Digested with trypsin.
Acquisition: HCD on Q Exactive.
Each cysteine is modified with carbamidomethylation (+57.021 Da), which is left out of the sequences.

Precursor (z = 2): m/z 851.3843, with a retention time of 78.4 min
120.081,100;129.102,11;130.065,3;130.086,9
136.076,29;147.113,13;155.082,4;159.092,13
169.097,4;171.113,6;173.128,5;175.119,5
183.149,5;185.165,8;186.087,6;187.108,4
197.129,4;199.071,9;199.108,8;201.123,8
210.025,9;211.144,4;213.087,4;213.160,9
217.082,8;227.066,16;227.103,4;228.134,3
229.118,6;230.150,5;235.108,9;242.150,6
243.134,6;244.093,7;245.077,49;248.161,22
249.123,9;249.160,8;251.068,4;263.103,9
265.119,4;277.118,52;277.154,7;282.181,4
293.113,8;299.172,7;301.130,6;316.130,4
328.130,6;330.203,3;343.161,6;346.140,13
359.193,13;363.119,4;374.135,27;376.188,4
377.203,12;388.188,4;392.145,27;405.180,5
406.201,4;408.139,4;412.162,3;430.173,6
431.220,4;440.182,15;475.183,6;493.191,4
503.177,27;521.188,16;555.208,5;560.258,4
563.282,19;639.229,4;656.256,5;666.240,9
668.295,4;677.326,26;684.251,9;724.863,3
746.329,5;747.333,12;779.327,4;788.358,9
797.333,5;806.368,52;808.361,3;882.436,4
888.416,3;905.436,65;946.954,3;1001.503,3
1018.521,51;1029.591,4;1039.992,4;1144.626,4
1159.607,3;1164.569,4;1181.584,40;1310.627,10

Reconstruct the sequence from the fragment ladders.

A precursor at m/z 851.3843 with charge 2+ means a neutral mass of 1700.754 Da.

Here is the y series, read from the C-terminus and starting from water plus a proton (19.018):
y1 147.113: +128.095 = K
y2 248.161: +101.048 = T
y3 377.203: +129.042 = E
y4 563.282: +186.079 = W
y5 677.326: +114.044 = N
y6 806.368: +129.042 = E
y7 905.436: +99.068 = V
y8 1018.521: +113.085 = L/I
y9 1181.584: +163.063 = Y
y10 1310.627: +129.043 = E
From the last y ion to the whole peptide (MH+): 391.13 = a gap of unknown composition

b series, N-terminal end first, starting from the mass of a proton (1.007):
b2 245.077: +244.070 = maybe D + E, or M(+15.99) + P; order not shown
b3 392.145: +147.068 = F
b4 521.188: +129.043 = E
b5 684.251: +163.063 = Y
b6 797.333: +113.082 = L/I

Reading, N- to C-terminus: <gap 244.070>FEYLVENWETK (unresolved stretches are given as masses). I and L are not distinguished.

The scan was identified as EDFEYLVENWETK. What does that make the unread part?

ED accounts for the 244.070 gap (calc. 244.070).
Peptide mass: 1700.757 Da (calculated).

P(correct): 0.99
Peak identities:
| m/z | ion |
|---|---|
| 120.081 | F immonium |
| 905.436 | y7 |
| 806.368 | y6 |
| 277.118 | int FE |
| 1018.521 | y8 |
| 245.077 | b2 |
| 1181.584 | y9 |
| 136.076 | Y immonium |
| 374.135 | b3-H2O |
| 503.177 | b4-H2O |
| 392.145 | b3 |
| 677.326 | y5 |
| 248.161 | y2 |
| 563.282 | y4 |
| 227.066 | b2-H2O |
| 521.188 | b4 |
| 440.182 | int FEY |
| 147.113 | y1 |
| 359.193 | y3-H2O |
| 159.092 | W immonium |
| 377.203 | y3 |
| 129.102 | y1-H2O |
| 1310.627 | y10 |
| 666.240 | b5-H2O |
| 684.251 | b5 |
| 249.123 | int FE-CO |
| 235.108 | int DF-CO |
| 213.160 | int LV |
| 788.358 | y6-H2O |
| 263.103 | int DF |
| 130.086 | y1-NH3 |
| 293.113 | int EY |
| 249.160 | int YL-CO |
| 217.082 | a2 |
| 201.123 | int VE-CO |
| 185.165 | int LV-CO |
| 277.154 | int YL |
| 244.093 | int EN |
| 229.118 | int VE |
| 343.161 | int VEN |
| 430.173 | int ENW |
| 301.130 | int NW |
| 797.333 | b6 |
| 656.256 | a5 |
| 555.208 | int DFEY |
| 230.150 | y2-H2O |
| 316.130 | int WE |
| 265.119 | int EY-CO |
| 779.327 | b6-H2O |
| 493.191 | a4 |
| 888.416 | y7-NH3 |
| 1001.503 | y8-NH3 |
| 412.162 | int ENW-H2O |